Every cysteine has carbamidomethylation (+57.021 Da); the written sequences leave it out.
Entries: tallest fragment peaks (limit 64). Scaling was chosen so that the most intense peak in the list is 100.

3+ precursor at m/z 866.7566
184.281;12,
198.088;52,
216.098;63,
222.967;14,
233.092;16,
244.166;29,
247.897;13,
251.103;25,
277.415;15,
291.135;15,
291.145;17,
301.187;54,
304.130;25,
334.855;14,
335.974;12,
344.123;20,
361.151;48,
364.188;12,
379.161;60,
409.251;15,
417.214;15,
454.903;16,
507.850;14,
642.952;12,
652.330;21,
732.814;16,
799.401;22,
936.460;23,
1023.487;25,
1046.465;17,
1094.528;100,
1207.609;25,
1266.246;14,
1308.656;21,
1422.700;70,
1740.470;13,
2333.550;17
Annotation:
ion	m/z
y10	1094.528
y13	1422.700
b2	216.098
b3	379.161
y3	301.187
b2-H2O	198.088
b3-H2O	361.151
y2	244.166
int(SY)	251.103
y9	1023.487
y11	1207.609
y8	936.460
y7	799.401
y6	652.330
y12	1308.656
int(SY-H2O)	233.092
int(YSL)	364.188
Match: QSYYSLYSAINTLASHFTSYGPK (0.99)
Modifications: none; Formula: C120H172N28O37; Theoretical neutral mass: 2597.2438 Da; Explained intensity: 68%; Backbone bonds with an ion: 12 of 22; Observed mass: 2597.248 Da

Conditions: Digestion protease: trypsin. The instrument was Q Exactive.